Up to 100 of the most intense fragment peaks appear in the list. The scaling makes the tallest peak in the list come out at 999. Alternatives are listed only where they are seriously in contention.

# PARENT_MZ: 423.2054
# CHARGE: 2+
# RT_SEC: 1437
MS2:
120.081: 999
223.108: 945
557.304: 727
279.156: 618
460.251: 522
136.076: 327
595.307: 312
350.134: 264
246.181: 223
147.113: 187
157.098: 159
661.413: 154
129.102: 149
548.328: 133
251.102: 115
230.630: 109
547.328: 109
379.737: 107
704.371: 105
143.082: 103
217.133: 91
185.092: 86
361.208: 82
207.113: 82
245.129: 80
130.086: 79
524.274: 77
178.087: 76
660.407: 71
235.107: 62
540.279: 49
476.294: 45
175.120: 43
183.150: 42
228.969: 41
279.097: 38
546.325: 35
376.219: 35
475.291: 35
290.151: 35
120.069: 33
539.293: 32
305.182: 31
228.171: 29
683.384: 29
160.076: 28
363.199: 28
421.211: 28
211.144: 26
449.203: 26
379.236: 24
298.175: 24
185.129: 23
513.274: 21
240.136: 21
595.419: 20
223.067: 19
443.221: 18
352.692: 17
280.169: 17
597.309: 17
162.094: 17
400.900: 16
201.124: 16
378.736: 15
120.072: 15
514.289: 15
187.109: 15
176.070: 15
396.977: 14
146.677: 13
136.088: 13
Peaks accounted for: 147.113 y(1) +K, 246.181 y(2) +V, 361.208 y(3) +D, 524.274 y(4) +Y, 595.307 y(5) +A, 251.102 b(2) +SY, 129.102 y(1)-18, 130.086 y(1)-17, 228.171 y(2)-18, 223.108 a(2), 350.134 int(AYD), 449.203 int(AYDV), 136.076 imm. Y
Possible sequences:
#1 SYAYDVK	98%
Mods: none | Share of listed intensity explained: 34% | Bond coverage: 5 of 6 | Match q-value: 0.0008 | Measured neutral mass: 844.396 Da | Stretches of unproven order: S1-Y2
Probably co-isolated: SPLAVASAK, 2+, precursor 422.25. Ions: 185.092 b(2), 298.175 b(3), 305.182 y(3), 376.219 y(4), 475.291 y(5), 546.325 y(6)

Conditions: Sample conditions: organism: Metallosphaera javensis; material: whole cells; treatment: none (host monoculture). Digestion: trypsin. Note that the data were acquired on Orbitrap Exploris 480 with HCD fragmentation.